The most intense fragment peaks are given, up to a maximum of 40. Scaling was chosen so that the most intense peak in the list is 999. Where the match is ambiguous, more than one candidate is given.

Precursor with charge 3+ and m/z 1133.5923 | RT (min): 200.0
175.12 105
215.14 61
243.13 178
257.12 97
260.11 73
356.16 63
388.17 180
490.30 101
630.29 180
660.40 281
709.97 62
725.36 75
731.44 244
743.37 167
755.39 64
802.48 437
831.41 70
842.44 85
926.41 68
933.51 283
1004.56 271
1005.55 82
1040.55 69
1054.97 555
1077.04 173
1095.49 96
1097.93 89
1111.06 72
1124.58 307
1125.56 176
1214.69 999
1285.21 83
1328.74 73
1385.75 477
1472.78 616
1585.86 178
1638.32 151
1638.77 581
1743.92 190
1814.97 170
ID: EIMQQISPLGPVYQAGTLSGNPLAMAAGLTTLR
Confidence: highly likely
Next best: none found
Formula: C149H248N40O46S2; Precursor error: -5.5 ppm; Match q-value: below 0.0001; Protein match: Glutamate-1-semialdehyde 2,1-aminomutase (hemL, P48247); Location: 281-313; Organism: Pseudomonas aeruginosa; Neutral mass: 3397.755 Da
Peak annotations: 175.12 [y1] | 490.30 [y4] | 660.40 [y6] | 731.44 [y7] | 802.48 [y8] | 933.51 [y9] | 1004.56 [y10] | 1214.69 [y12] | 1328.74 [y13] | 1385.75 [y14] | 1472.78 [y15] | 1585.86 [y16] | 1743.92 [y18] | 1814.97 [y19] | 1285.21 [y26++] | 243.13 [b2] | 630.29 [b5] | 743.37 [b6] | 1040.55 [b9] | 356.16 [b3-H2O] | 725.36 [b6-H2O] | 215.14 [a2] | 257.12 [QQ internal] | 260.11 [MQ internal] | 388.17 [MQQ internal]

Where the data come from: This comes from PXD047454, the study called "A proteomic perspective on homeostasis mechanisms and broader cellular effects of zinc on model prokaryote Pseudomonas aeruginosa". The sample was obtained from Pseudomonas aeruginosa PAO1. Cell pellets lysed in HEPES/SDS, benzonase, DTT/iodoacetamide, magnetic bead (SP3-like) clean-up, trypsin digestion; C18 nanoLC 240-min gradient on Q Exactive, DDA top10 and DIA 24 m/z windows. Recorded for this sample: material: cells; medium: M9 minimal medium; time: 16 h (mid-log phase). For digestion, trypsin was used. Recorded on Q Exactive.